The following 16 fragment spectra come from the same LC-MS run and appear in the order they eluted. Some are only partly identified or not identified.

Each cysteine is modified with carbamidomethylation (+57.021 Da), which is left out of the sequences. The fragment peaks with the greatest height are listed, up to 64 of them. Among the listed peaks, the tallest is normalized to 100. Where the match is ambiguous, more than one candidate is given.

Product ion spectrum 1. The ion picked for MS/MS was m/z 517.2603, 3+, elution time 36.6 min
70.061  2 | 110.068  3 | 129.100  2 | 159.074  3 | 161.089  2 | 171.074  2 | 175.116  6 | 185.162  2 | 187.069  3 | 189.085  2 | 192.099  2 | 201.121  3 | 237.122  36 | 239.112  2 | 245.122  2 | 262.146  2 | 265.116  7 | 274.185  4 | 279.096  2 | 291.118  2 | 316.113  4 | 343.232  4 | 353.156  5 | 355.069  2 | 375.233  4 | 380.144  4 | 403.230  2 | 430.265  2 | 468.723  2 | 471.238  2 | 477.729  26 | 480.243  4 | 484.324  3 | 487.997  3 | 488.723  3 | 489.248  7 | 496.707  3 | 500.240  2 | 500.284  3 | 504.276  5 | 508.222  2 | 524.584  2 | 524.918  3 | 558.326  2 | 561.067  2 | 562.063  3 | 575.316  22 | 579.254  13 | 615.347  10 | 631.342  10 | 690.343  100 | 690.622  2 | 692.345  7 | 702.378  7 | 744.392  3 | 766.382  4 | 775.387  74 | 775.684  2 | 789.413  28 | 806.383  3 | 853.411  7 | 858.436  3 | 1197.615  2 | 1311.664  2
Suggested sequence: HTNPEINEGGASPVK - 90%
Chemical formula: C65H104N20O24; Share of listed intensity explained: 27%; Neutral mass: 1548.759 Da
Fragment annotation:
m/z 239.112: b2
m/z 343.232: y3
m/z 353.156: b3
m/z 430.265: y4
m/z 558.326: y6
m/z 579.254: b5
m/z 615.347: y7
m/z 692.345: b6
m/z 744.392: y8
m/z 775.387: precursor(2+)
m/z 806.383: b7
m/z 858.436: y9
m/z 1197.615: y12
m/z 1311.664: y13

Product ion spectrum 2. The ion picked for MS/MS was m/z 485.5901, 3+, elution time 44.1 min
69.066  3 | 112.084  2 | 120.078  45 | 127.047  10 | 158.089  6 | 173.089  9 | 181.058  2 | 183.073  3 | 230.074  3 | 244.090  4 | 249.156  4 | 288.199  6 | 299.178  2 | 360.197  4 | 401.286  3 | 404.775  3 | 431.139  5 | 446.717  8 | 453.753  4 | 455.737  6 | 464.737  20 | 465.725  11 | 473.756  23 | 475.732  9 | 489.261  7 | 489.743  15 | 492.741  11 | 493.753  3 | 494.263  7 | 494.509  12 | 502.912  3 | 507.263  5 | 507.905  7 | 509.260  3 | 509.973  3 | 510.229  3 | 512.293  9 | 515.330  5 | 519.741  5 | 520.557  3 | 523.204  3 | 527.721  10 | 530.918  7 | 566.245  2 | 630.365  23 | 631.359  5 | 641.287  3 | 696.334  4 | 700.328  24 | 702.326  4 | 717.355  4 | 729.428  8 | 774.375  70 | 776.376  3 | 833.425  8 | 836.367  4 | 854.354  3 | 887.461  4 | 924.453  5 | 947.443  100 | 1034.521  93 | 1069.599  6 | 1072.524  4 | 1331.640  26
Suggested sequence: EAANPDKVENVLR - 90%
Chemical formula: C61H103N19O22; Share of listed intensity explained: 6%; Neutral mass: 1453.748 Da
Fragment annotation:
m/z 183.073: b2-H2O
m/z 288.199: y2
m/z 630.365: y5
m/z 729.428: y6
m/z 1069.599: y9

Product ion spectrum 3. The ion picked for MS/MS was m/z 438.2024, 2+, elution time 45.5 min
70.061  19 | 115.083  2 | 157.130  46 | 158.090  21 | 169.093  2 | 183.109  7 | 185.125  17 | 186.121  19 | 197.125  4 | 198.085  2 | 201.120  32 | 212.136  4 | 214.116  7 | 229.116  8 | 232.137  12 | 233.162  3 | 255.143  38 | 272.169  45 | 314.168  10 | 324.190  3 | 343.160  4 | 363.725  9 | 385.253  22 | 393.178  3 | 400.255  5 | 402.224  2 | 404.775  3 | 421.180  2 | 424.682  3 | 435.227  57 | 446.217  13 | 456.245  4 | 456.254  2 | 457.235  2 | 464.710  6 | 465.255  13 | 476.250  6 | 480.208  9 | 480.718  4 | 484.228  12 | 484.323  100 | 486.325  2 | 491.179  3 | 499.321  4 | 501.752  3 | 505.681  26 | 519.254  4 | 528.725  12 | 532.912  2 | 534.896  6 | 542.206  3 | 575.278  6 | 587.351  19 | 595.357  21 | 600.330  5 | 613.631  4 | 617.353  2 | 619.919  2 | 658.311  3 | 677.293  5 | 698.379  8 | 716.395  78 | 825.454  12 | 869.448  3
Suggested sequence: NWDIDGR - 85%; else none of these - 15%
Chemical formula: C37H54N12O13; Share of listed intensity explained: 5%; Source protein: Isoleucine--tRNA ligase (ileS, A0A1N5V1Q6); Neutral mass: 874.390 Da
Fragment annotation:
m/z 158.090: y1-NH3
m/z 232.137: y2
m/z 575.278: y5

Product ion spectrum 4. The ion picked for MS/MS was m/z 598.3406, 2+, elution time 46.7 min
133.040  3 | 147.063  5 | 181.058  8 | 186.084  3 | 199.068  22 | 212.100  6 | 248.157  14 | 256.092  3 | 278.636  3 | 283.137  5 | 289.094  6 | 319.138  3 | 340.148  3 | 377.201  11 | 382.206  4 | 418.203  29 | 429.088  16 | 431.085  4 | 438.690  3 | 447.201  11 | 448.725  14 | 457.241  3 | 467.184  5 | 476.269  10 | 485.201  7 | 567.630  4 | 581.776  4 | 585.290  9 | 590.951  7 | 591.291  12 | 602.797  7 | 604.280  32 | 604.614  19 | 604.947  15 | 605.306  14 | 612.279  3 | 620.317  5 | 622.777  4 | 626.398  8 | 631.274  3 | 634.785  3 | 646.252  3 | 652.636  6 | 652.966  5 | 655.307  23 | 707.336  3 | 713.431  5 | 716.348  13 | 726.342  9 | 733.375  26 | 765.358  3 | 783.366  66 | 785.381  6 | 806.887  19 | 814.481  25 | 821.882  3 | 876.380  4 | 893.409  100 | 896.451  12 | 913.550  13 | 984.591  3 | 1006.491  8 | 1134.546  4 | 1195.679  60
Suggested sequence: NPAVTSPIIGAR - 90%
Chemical formula: C52H90N16O16; Share of listed intensity explained: 17%; Source protein: Aldo/keto reductase family oxidoreductase (CPM_1665, A0A1N5W775); Neutral mass: 1194.667 Da
Fragment annotation:
m/z 212.100: b2
m/z 283.137: b3
m/z 382.206: b4
m/z 626.398: y6
m/z 713.431: y7
m/z 814.481: y8
m/z 913.550: y9
m/z 984.591: y10
m/z 1195.679: precursor

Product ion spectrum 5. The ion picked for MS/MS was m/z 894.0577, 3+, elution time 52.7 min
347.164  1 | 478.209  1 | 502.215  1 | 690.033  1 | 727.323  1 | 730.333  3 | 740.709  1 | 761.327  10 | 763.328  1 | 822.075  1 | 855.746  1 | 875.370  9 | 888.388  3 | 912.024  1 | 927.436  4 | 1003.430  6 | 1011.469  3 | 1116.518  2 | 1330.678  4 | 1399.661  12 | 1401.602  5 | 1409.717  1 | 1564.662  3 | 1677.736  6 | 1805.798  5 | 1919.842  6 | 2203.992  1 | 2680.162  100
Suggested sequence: HEFGQQTVTEDEYLQNPDAMGDR - 90%
Chemical formula: C112H166N32O43S; Share of listed intensity explained: 86%; Source protein: Isocitrate dehydrogenase (NADP(+)) (CSP5_0248, A0A1N5SJJ6); Neutral mass: 2679.151 Da
Fragment annotation:
m/z 347.164: y3
m/z 478.209: y4
m/z 502.215: y9(2+)
m/z 727.323: b6
m/z 761.327: y7
m/z 875.370: y8
m/z 888.388: precursor-NH3(3+)
m/z 927.436: b8
m/z 1003.430: y9
m/z 1011.469: b9-NH3
m/z 1116.518: y10
m/z 1401.602: b12
m/z 1564.662: b13
m/z 1677.736: b14
m/z 1805.798: b15
m/z 1919.842: b16
m/z 2680.162: precursor

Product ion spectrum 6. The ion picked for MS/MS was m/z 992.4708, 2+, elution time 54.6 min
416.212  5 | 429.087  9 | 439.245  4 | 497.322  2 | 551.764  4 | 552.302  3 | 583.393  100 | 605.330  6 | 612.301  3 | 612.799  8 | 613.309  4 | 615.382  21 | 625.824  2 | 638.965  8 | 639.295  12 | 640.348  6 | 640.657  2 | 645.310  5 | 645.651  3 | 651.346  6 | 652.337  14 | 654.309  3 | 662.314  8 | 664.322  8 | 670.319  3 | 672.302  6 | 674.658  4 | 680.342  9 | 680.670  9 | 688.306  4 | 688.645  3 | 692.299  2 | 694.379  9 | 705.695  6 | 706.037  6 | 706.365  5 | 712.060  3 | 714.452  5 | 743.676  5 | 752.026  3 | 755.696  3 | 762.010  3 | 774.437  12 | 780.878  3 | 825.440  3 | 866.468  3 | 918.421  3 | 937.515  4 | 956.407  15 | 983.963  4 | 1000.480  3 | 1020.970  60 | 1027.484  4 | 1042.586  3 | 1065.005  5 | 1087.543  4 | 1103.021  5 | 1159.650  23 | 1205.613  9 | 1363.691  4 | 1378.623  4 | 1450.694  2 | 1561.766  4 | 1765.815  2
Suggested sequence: GEVTFNMGTDSAPTATISGK - 60%; else none of these - 40%
Neutral mass: 1982.927 Da
Fragment annotation:
m/z 774.437: y8
m/z 983.963: precursor-NH3(2+)
m/z 1205.613: y13
m/z 1450.694: y15

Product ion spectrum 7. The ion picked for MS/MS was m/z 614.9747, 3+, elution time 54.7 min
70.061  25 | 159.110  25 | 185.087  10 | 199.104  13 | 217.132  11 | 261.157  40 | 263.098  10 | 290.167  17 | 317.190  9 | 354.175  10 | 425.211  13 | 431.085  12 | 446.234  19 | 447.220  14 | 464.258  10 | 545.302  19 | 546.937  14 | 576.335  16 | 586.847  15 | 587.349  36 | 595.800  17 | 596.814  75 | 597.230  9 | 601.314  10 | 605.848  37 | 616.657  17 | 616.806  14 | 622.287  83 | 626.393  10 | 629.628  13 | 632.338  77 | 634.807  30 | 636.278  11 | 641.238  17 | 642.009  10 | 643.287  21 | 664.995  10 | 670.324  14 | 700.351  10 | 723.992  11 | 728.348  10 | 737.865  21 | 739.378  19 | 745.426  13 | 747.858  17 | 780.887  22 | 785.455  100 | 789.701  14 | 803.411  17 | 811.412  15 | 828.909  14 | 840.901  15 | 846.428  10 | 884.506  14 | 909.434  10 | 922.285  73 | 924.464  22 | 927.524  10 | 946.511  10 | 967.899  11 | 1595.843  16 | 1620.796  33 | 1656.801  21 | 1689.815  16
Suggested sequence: SVPSPDEDVATISVEAAR - 90%
Chemical formula: C77H127N21O31; Share of listed intensity explained: 15%; Neutral mass: 1841.902 Da
Fragment annotation:
m/z 159.110: a2
m/z 317.190: y3
m/z 446.234: y4
m/z 545.302: y5
m/z 632.338: y6
m/z 728.348: y14-NH3(2+)
m/z 745.426: y7
m/z 828.909: y16(2+)
m/z 1656.801: y16

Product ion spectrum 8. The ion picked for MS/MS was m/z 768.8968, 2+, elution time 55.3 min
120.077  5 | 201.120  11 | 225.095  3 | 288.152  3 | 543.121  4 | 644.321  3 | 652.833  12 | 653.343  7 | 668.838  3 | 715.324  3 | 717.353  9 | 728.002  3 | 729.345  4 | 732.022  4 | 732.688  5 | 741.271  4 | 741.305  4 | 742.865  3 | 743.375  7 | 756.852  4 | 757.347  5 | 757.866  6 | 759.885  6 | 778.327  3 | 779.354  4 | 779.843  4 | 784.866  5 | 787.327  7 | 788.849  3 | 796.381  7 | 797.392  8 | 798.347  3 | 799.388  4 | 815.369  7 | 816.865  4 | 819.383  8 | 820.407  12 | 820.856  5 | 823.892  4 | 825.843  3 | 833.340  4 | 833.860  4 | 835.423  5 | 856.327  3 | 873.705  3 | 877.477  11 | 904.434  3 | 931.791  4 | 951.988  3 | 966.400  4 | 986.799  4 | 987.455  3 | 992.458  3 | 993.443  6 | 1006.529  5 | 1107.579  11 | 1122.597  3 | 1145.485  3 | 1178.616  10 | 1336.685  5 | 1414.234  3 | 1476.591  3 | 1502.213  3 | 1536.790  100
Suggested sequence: TVSAATEGGAELFGVK - 90%
Chemical formula: C67H109N17O24; Share of listed intensity explained: 18%; Source protein: Aspartate--tRNA(Asp) ligase (aspS, A0A1N5TJ42); Neutral mass: 1535.779 Da
Fragment annotation:
m/z 201.120: b2
m/z 288.152: b3
m/z 668.838: y14(2+)
m/z 717.353: b8
m/z 759.885: precursor-H2O(2+)
m/z 877.477: y9
m/z 1006.529: y10
m/z 1107.579: y11
m/z 1178.616: y12
m/z 1336.685: y14

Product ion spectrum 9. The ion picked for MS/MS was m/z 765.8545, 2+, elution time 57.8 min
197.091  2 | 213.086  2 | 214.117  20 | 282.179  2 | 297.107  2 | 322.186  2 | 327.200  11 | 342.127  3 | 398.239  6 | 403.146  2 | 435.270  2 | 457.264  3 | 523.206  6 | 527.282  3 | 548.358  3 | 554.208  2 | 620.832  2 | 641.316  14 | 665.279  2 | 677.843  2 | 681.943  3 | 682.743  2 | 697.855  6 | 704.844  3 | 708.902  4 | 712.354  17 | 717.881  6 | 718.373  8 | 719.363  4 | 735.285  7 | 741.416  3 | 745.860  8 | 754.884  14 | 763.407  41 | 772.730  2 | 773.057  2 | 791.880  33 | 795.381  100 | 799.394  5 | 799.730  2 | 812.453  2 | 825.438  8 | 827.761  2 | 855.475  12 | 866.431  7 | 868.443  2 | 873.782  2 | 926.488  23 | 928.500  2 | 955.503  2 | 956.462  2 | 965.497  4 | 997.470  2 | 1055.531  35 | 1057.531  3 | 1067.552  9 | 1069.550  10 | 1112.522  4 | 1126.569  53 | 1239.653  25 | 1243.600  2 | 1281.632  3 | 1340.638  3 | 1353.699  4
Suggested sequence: DTADYVFGAEDLSK - 90%
Chemical formula: C67H99N15O26; Share of listed intensity explained: 4%; Source protein: Large ribosomal subunit protein uL1 (rpl1, A0A1N5SI58); Neutral mass: 1529.694 Da
Fragment annotation:
m/z 403.146: b4
m/z 665.279: b6
m/z 719.363: y7
m/z 866.431: y8
m/z 965.497: y9
m/z 1243.600: y11

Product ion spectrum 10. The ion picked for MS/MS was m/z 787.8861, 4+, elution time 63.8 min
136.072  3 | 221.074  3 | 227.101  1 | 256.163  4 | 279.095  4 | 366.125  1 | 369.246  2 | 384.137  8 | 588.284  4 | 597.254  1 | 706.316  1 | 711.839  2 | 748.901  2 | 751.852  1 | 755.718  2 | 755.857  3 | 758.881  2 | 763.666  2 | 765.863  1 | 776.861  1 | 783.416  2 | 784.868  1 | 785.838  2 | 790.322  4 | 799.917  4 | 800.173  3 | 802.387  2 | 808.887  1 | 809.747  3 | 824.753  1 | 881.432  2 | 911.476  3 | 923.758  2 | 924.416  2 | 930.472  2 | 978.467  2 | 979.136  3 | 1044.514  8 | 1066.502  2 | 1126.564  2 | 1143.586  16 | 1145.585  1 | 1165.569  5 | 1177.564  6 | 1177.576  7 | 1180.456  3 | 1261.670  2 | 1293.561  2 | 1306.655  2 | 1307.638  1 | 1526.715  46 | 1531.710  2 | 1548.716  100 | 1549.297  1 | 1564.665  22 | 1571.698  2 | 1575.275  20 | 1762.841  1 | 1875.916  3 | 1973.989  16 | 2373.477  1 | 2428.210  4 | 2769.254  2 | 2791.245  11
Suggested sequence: LFALNHNLSEQNHNELVPQLMNGGMAEK - 60%; else none of these - 40%
Neutral mass: 3147.515 Da
Fragment annotation:
m/z 588.284: y11(2+)
m/z 706.316: y7
m/z 758.881: y14(2+)
m/z 881.432: b15(2+)
m/z 1307.638: b23(2+)
m/z 1973.989: b17

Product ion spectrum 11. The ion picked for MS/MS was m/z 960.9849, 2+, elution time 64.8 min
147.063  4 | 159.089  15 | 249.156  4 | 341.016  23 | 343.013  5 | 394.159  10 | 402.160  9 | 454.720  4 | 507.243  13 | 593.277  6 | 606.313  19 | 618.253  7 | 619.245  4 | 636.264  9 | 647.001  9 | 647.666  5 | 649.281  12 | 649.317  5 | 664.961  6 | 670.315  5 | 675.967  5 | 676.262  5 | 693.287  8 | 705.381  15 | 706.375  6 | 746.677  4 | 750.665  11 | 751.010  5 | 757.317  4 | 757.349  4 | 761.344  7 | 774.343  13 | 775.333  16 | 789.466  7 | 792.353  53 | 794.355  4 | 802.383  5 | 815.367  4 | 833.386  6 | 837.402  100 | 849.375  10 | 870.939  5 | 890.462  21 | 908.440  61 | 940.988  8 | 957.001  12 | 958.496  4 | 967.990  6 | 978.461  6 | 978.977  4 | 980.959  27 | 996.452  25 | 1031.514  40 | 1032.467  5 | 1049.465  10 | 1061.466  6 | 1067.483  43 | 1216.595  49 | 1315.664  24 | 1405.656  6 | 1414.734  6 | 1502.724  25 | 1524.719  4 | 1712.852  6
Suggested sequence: TEYIVVGQPEVLDAMEK - 90%
Chemical formula: C85H137N19O29S; Share of listed intensity explained: 23%; Source protein: Metalloendopeptidase (CSP5_0149, A0A1N5SAY5); Neutral mass: 1919.955 Da
Fragment annotation:
m/z 394.159: b3
m/z 507.243: b4
m/z 606.313: b5
m/z 649.317: y12-H2O(2+)
m/z 705.381: b6
m/z 890.462: b8
m/z 1031.514: y9
m/z 1216.595: y11
m/z 1315.664: y12
m/z 1414.734: y13

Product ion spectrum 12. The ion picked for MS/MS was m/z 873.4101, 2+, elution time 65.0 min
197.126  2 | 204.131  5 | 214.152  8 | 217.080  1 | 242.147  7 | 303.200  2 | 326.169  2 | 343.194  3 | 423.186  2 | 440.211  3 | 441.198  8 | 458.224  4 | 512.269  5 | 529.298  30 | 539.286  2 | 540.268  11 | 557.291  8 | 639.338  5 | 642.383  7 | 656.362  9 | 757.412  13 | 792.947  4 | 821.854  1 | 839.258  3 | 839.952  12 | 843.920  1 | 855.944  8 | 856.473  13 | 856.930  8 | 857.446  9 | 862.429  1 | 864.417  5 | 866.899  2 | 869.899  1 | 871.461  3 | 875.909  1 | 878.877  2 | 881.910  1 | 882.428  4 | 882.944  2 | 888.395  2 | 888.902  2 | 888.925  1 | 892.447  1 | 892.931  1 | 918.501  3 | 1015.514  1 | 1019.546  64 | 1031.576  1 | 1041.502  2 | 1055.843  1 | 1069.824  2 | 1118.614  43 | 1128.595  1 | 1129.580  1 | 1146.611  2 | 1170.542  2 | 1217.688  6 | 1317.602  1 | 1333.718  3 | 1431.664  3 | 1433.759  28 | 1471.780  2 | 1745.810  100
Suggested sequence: GTGVNFYDGMSDELLK - 90%
Chemical formula: C76H116N18O27S; Share of listed intensity explained: 23%; Source protein: Uncharacterized protein (CPM_1925, A0A1N5WU17); Neutral mass: 1744.806 Da
Fragment annotation:
m/z 864.417: precursor-H2O(2+)
m/z 892.447: y8
m/z 1170.542: y10
m/z 1317.602: y11
m/z 1431.664: y12
m/z 1745.810: precursor

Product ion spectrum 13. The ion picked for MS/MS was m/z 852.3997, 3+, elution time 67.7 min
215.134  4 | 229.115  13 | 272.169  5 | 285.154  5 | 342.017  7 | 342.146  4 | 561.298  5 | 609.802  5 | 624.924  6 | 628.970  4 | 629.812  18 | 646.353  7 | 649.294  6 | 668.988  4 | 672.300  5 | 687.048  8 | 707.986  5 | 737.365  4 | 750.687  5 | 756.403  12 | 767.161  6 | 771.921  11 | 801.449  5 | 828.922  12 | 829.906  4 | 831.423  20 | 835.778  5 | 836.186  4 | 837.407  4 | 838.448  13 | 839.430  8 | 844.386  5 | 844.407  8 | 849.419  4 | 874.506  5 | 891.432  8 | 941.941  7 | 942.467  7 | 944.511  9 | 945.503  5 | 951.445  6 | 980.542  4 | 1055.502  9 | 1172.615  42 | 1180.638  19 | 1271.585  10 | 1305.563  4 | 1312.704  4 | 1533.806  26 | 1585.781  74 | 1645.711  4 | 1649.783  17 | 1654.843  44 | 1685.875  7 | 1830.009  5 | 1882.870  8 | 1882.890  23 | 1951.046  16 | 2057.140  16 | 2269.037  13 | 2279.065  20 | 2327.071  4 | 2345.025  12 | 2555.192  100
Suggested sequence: EVMAEIPDIHWDDIGGMEDVKR - 60%; else none of these - 40%
Neutral mass: 2554.177 Da
Fragment annotation:
m/z 229.115: b2
m/z 342.146: b3-H2O
m/z 646.353: y5
m/z 891.432: y8
m/z 941.941: y16(2+)
m/z 1882.870: y16
m/z 2327.071: y20
m/z 2555.192: precursor

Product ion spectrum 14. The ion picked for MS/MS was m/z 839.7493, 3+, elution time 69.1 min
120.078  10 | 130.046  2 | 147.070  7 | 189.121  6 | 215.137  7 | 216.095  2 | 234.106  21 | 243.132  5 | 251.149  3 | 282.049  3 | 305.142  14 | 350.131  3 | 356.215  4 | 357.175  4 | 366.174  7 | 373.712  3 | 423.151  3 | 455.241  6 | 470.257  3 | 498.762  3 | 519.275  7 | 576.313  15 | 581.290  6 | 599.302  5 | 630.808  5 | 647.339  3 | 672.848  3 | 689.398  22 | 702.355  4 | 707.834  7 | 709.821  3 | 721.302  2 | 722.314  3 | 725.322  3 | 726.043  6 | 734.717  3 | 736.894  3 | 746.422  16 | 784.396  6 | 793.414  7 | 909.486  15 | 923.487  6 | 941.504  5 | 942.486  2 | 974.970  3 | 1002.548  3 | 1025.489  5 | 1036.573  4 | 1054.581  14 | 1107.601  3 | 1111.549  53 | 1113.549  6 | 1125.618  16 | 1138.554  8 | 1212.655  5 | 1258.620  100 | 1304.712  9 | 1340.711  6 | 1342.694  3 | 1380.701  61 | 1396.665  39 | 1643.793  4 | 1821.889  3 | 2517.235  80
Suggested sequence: IQDIVEMDPEMNHTILISGFSK - 60%; else none of these - 40%
Neutral mass: 2516.226 Da
Fragment annotation:
m/z 357.175: b3
m/z 470.257: b4
m/z 974.970: y17(2+)
m/z 1138.554: y20(2+)
m/z 2517.235: precursor

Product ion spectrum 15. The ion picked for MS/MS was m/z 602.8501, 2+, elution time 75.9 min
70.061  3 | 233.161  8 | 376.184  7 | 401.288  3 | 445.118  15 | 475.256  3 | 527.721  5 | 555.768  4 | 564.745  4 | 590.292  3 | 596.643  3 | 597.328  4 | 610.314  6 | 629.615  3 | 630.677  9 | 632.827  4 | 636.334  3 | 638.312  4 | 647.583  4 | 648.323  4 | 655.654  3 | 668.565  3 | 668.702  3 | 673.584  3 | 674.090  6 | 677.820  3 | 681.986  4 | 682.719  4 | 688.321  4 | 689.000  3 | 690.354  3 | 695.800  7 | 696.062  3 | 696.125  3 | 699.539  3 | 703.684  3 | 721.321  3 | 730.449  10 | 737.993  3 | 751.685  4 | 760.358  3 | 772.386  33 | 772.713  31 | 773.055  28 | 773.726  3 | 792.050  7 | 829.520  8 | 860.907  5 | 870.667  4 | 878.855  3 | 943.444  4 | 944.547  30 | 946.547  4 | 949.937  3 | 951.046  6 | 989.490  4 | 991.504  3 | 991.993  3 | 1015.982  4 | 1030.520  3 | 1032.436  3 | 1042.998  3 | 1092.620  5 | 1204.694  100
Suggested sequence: IFDVLTDIIR - 90%
Chemical formula: C56H93N13O16; Share of listed intensity explained: 36%; Neutral mass: 1203.686 Da
Fragment annotation:
m/z 233.161: a2
m/z 376.184: b3
m/z 401.288: y3
m/z 475.256: b4
m/z 730.449: y6
m/z 829.520: y7
m/z 944.547: y8
m/z 1204.694: precursor

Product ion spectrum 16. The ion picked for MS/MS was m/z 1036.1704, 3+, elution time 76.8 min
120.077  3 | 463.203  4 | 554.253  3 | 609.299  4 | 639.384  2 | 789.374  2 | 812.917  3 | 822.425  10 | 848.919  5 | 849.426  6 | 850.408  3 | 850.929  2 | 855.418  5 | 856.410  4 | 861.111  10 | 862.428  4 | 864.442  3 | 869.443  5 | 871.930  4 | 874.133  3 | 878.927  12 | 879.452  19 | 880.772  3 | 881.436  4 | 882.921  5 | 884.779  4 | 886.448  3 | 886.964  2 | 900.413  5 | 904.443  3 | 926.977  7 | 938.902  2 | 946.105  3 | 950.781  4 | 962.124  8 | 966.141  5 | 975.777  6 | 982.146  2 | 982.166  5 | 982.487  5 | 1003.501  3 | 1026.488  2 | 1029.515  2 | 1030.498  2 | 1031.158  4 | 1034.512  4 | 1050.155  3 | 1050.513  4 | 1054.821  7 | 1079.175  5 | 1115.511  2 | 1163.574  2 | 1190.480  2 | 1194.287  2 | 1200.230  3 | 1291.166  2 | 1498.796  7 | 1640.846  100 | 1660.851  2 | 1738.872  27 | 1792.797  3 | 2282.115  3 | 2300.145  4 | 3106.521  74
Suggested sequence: ILSTPICLDESITSPEIAENAFEIGACR - 60%; else none of these - 40%
Neutral mass: 3105.489 Da
Fragment annotation:
m/z 463.203: y4
m/z 882.921: y16(2+)
m/z 1030.498: precursor-NH3(3+)
m/z 1738.872: b16-H2O
m/z 3106.521: precursor

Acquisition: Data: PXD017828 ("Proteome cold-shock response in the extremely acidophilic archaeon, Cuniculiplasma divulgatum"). This one is from Cuniculiplasma divulgatum. Cells bead-beaten in ammonium bicarbonate with protease inhibitors; RapiGest denaturation, DTT/iodoacetamide, overnight trypsin digestion; glycophosphorylase B standard spiked; nanoACQUITY UPLC with SYNAPT G2-Si label-free quantification. The sample: strain: S5 (JCM 30642T); material: cells; medium: modified DSMZ medium 88. The peptides come from proteins digested with trypsin.